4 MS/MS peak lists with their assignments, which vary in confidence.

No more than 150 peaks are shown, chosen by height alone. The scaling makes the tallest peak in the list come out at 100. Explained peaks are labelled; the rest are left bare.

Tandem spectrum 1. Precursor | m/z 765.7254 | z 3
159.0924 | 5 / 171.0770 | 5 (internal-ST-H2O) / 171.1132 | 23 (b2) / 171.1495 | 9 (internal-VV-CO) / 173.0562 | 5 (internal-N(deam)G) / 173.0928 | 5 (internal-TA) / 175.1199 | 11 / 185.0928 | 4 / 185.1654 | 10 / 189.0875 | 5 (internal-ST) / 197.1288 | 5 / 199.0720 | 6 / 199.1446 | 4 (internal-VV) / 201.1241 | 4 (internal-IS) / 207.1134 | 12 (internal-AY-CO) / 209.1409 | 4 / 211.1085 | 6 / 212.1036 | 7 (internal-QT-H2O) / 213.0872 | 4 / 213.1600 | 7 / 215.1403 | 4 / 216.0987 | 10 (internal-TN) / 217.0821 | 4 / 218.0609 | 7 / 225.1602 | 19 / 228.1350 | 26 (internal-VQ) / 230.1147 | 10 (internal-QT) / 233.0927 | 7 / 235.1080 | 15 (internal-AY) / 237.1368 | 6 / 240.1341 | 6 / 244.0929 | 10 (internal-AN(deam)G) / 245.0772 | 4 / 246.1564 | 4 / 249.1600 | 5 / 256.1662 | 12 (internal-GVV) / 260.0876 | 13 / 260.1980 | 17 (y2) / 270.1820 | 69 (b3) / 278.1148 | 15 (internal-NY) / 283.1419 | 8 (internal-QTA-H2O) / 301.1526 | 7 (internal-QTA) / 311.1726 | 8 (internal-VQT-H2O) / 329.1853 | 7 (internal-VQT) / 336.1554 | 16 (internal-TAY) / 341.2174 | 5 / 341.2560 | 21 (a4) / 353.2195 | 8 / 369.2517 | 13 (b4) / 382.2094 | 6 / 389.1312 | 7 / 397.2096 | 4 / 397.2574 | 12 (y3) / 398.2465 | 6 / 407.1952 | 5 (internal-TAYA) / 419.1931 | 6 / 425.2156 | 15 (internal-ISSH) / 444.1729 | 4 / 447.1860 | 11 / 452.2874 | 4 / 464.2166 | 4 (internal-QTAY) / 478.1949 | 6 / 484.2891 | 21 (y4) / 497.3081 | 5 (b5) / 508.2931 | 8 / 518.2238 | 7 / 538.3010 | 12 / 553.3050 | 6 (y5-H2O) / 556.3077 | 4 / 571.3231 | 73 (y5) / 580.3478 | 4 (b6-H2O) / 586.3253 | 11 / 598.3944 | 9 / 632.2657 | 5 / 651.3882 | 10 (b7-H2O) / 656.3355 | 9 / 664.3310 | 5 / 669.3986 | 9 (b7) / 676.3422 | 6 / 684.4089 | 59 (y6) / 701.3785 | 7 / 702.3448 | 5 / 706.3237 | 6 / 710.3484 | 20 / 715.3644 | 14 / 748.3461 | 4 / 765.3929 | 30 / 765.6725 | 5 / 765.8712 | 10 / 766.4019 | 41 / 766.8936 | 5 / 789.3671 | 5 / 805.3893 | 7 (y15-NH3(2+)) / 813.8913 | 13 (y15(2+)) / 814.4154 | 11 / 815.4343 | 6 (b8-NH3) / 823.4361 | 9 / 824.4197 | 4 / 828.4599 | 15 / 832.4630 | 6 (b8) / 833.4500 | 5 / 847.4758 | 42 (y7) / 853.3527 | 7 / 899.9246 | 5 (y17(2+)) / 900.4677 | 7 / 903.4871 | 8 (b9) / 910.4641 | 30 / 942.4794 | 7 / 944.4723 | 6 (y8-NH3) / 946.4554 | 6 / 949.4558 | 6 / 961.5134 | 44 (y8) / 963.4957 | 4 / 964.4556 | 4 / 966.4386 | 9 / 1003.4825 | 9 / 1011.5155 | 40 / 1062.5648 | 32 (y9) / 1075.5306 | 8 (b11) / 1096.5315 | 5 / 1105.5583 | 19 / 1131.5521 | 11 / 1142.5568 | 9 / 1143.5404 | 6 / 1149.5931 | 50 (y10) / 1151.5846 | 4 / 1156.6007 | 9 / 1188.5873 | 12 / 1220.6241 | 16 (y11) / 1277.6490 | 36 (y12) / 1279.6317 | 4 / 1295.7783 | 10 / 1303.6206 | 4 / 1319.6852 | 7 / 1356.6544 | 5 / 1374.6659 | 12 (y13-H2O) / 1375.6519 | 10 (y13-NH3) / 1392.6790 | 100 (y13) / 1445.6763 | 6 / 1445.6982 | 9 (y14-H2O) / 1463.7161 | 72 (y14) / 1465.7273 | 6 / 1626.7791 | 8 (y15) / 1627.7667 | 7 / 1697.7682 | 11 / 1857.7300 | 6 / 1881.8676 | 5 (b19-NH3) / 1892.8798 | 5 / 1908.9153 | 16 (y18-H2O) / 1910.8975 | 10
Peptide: IGVVQTAYAN(deam)GASTNYISSHLK, probability 0.99
Modified residues: deamidation on N10
Chemical formula: C101H159N27O34
Matched intensity: 59%
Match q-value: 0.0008
From protein: Phosphoacetylglucosamine mutase (SMACR_05188, A0A8S8ZSI7)

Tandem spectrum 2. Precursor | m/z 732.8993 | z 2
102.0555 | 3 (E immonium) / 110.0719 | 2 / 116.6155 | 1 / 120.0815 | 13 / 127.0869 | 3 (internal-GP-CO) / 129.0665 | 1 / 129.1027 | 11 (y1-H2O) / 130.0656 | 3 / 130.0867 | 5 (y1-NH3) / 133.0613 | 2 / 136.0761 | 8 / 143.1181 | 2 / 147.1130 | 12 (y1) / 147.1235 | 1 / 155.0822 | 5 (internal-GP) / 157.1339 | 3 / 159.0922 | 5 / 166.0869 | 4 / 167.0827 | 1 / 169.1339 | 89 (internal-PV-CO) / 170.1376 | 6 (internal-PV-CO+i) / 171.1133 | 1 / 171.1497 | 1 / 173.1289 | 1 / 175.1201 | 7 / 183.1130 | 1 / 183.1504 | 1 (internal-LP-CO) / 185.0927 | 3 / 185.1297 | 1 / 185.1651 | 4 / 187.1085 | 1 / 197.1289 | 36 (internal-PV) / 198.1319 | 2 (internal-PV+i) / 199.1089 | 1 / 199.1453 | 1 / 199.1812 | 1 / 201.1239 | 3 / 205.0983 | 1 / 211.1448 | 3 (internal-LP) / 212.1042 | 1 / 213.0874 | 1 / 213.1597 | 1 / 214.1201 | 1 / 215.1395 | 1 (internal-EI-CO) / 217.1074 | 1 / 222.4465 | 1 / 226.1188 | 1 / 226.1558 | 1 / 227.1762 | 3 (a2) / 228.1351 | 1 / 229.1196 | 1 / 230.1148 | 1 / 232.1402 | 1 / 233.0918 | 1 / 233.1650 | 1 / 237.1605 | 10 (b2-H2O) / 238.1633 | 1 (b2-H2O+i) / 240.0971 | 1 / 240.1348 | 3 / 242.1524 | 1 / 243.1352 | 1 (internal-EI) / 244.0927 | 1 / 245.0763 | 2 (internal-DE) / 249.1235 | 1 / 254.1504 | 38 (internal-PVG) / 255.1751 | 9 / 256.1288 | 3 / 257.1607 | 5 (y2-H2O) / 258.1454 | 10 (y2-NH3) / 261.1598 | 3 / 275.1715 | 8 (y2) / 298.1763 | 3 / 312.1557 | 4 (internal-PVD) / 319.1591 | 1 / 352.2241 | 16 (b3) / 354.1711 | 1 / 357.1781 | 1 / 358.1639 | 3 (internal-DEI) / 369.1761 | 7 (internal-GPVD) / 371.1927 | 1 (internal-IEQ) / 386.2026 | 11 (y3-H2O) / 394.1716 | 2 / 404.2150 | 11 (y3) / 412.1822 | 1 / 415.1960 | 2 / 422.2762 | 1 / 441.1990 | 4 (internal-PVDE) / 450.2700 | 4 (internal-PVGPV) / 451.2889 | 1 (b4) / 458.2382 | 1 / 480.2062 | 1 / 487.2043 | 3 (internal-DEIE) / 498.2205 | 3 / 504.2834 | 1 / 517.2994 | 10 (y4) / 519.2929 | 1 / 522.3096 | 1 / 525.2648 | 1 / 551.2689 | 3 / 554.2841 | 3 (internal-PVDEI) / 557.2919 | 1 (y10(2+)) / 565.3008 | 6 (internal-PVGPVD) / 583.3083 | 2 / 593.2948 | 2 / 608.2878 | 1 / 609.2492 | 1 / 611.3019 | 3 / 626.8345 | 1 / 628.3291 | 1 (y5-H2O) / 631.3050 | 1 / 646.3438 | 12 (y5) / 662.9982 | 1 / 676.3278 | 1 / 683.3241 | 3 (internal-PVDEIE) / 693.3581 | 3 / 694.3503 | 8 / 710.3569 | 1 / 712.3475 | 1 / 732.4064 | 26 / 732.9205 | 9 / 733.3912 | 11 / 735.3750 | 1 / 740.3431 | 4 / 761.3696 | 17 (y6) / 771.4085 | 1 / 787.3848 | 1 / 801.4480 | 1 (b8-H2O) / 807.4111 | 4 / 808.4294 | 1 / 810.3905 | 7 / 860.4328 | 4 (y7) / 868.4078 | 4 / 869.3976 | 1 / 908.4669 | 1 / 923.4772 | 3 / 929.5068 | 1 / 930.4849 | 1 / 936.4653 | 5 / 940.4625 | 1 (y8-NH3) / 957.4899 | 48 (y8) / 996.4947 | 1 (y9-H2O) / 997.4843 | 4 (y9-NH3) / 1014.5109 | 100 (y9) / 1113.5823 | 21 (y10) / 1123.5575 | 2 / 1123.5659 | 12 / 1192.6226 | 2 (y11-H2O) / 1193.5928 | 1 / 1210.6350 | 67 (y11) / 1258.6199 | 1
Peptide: (fo)-ILPVGPVDEIEQK, probability 0.85
Modified residues: formylation on the N-terminus
Chemical formula: C66H109N15O22
Matched intensity: 71%
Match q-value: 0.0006
From protein: Malate dehydrogenase (SMACR_08400, A0A8S8ZBS2)

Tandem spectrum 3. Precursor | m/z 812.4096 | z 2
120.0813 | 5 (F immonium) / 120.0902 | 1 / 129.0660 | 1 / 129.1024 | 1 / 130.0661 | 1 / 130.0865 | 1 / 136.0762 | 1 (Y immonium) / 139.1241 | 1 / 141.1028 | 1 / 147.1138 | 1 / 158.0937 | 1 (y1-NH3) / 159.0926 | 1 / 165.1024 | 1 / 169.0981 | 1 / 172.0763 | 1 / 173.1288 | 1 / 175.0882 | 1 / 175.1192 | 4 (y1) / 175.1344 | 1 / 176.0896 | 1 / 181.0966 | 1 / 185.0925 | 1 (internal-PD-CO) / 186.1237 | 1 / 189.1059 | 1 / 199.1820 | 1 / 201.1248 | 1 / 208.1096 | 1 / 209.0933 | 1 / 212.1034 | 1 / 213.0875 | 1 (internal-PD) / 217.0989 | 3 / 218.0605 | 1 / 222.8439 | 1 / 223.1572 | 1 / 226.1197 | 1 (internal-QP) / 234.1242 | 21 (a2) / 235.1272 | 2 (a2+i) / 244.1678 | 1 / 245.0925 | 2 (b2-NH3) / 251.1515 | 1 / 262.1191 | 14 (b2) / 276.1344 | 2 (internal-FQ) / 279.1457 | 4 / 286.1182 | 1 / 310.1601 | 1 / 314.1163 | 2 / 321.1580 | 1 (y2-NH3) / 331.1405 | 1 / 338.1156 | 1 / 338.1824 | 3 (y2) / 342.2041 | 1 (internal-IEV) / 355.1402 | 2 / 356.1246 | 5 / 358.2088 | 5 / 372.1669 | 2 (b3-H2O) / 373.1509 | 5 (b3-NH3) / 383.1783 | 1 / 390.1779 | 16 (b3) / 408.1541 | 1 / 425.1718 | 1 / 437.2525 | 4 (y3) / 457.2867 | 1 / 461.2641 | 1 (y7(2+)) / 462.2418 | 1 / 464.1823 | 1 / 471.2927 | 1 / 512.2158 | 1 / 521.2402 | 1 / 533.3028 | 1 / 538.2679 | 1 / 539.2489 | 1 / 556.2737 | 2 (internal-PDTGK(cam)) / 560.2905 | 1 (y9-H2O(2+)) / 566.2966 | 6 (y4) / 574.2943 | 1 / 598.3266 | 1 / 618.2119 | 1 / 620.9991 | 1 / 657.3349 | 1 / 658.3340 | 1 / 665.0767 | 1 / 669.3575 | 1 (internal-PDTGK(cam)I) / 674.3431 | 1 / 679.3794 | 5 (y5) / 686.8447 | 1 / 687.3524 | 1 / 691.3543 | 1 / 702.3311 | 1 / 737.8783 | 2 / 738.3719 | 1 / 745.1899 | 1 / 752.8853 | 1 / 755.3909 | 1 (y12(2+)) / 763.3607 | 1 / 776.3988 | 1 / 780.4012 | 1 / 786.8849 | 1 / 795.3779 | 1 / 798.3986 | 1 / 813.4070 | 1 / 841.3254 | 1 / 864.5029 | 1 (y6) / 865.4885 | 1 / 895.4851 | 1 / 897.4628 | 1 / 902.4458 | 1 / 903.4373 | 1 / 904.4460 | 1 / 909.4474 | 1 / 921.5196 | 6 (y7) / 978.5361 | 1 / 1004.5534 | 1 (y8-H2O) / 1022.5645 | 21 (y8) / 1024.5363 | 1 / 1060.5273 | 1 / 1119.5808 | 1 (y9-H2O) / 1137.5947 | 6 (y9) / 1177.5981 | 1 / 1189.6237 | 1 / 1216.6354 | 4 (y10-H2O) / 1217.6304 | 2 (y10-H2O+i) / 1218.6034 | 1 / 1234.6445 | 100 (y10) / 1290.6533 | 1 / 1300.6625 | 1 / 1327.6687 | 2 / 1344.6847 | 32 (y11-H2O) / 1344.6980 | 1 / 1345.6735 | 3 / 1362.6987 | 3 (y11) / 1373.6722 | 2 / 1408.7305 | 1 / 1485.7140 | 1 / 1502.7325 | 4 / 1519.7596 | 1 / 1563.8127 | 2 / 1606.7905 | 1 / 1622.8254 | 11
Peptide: NFQPDTGK(cam)IEVYR, probability 0.90
Modified residues: carbamidomethylation on K8
Chemical formula: C72H110N20O23
Matched intensity: 75%
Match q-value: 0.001
From protein: Pyruvate carboxylase (SMACR_05967, A0A8S8ZUM7)

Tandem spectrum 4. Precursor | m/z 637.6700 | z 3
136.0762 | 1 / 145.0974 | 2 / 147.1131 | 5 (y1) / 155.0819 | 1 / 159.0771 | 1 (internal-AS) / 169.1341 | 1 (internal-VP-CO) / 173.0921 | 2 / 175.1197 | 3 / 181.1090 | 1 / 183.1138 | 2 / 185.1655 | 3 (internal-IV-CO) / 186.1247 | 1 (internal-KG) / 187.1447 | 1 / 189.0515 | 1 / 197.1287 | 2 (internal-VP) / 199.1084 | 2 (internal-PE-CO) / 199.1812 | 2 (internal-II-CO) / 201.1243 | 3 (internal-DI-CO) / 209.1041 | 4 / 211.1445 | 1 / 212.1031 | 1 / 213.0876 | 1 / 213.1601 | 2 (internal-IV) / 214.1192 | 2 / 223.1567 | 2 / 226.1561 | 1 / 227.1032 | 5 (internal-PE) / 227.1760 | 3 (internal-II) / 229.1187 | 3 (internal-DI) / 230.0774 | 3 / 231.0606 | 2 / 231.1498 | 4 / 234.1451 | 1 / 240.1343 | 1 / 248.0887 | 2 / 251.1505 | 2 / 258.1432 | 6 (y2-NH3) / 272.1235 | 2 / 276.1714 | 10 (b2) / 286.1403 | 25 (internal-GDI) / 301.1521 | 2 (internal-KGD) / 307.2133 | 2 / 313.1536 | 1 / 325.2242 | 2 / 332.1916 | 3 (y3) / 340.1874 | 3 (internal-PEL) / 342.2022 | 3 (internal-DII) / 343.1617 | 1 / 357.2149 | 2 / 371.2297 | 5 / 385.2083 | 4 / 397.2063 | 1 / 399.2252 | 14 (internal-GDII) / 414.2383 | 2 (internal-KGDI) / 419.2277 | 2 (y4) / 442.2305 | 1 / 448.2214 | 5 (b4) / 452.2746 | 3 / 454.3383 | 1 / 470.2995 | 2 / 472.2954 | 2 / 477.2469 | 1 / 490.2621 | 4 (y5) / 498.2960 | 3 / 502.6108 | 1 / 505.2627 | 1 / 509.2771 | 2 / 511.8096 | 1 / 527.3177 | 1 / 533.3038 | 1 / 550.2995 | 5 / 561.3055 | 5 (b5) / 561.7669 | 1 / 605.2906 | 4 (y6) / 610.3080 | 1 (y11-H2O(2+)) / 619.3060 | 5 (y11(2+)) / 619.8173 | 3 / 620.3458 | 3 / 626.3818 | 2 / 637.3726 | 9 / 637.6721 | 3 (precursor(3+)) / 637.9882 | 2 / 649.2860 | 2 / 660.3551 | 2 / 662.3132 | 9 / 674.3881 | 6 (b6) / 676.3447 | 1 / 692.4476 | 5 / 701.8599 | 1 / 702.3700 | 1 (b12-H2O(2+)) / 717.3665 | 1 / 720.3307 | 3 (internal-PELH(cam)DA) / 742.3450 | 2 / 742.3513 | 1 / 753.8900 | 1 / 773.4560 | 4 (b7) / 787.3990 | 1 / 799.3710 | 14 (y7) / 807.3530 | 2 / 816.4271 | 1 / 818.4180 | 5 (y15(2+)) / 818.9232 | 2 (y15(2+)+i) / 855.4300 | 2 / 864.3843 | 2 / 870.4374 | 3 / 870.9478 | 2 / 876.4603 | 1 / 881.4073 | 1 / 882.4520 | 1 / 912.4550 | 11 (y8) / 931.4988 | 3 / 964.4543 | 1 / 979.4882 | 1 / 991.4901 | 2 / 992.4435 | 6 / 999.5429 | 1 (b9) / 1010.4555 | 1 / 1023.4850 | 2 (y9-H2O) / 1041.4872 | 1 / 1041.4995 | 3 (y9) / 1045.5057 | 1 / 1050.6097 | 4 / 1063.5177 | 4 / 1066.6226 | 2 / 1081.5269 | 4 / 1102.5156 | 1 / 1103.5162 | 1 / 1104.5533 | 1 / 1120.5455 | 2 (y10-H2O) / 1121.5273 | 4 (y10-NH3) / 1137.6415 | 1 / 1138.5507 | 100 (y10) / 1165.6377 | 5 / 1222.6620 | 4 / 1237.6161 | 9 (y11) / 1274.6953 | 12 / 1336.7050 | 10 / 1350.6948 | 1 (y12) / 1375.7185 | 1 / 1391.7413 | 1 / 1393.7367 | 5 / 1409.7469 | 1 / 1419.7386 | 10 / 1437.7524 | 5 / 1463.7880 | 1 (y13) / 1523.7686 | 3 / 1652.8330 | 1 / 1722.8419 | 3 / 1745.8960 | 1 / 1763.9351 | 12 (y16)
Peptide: FKGDIIVPELH(cam)DASGQK, probability 0.45; FKGDIIVPELHD(cam)ASGQK, probability 0.25
Too few site-determining ions to place the modification firmly.

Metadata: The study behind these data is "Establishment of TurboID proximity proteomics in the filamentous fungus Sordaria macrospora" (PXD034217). The origin of the sample is Sordaria macrospora. Proteins were proteolysed with trypsin. The measurements were made on Q Exactive HF. The peak lists were processed by MaxQuant, which moves fragments of known charge to their 1+ m/z.